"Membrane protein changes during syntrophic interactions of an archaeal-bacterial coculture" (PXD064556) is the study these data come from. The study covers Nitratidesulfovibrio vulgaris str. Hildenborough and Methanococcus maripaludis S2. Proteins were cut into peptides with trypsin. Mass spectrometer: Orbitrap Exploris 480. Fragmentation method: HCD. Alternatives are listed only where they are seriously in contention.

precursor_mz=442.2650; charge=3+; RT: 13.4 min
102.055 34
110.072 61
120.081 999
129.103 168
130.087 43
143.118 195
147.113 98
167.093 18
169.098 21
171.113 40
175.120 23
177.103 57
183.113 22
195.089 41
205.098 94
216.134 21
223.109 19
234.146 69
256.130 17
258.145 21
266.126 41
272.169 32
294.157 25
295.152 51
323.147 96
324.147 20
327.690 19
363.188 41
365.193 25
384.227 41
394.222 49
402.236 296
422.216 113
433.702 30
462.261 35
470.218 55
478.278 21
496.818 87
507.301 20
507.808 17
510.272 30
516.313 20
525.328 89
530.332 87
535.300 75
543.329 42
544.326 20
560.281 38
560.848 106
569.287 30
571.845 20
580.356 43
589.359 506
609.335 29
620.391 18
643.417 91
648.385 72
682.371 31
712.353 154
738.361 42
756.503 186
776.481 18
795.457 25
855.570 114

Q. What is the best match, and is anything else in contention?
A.
#1 FGAGHVLLKPASK | 0.99

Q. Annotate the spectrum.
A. 110.07 Imm-H, 120.08 Imm-F, 129.10 y1-H2O, 130.09 y1-NH3, 147.11 y1, 167.09 internal GH-CO, 169.10 internal PA, 177.10 a2, 195.09 internal GH, 205.10 b2, 216.13 y2-H2O, 234.15 y2, 256.13 internal PAS, 266.13 internal AGH, 294.16 internal GHV, 323.15 internal GAGH, 365.19 internal AGHV, 384.23 y4-H2O, 402.24 y4, 470.22 b5, 496.82 y9^2, 525.33 y10^2, 530.33 y5, 560.85 y11^2, 569.29 b6, 580.36 y12-H2O^2, 589.36 y12^2, 643.42 y6, 682.37 b7, 756.50 y7, 795.46 b8, 855.57 y8
Looks chimeric with: GISYVSEK/2 at m/z 441.73, with 171.11 b2, 258.15 b3, 363.19 y3, 462.26 y4, 712.35 y6